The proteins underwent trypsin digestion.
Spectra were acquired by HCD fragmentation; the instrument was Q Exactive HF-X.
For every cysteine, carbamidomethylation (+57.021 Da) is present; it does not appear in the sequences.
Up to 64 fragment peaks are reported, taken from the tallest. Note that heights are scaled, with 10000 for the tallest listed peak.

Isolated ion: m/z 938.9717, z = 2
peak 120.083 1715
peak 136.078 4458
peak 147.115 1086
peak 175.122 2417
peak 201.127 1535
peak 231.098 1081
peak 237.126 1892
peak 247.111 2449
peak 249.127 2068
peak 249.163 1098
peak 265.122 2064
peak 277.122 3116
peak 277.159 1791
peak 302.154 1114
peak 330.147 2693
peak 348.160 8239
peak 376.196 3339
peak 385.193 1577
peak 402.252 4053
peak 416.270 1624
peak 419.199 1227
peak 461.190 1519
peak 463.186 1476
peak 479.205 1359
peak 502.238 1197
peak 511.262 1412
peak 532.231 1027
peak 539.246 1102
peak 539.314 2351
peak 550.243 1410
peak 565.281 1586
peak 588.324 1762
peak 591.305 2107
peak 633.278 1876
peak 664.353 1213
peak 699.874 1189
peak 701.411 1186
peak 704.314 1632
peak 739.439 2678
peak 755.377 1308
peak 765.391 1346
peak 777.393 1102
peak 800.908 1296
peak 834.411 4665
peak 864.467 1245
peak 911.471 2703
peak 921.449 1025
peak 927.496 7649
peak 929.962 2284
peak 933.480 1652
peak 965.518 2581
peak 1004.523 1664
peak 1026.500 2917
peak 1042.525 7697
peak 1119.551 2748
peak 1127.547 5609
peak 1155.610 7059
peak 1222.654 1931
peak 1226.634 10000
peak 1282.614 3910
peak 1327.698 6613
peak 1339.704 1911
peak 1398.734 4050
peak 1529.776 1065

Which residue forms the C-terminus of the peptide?
R, arginine.

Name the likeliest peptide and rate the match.
EFAMATALN[+0.9840]GMSLHGGLR (prob. 99%)

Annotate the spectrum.
* 175.122 = y1
* 402.252 = y4
* 539.314 = y5
* 739.439 = y7
* 927.496 = y9
* 1042.525 = y10
* 1155.610 = y11
* 1327.698 = y13
* 664.353 = y13^2
* 1398.734 = y14
* 699.874 = y14^2
* 1529.776 = y15
* 765.391 = y15^2
* 800.908 = y16^2
* 277.122 = b2
* 348.160 = b3
* 479.205 = b4
* 550.243 = b5
* 330.147 = b3-18
* 461.190 = b4-18
* 532.231 = b5-18
* 633.278 = b6-18
* 704.314 = b7-18
* 249.127 = a2
* 929.962 = p-18^2
* 201.127 = internal-SL
* 120.083 = immonium F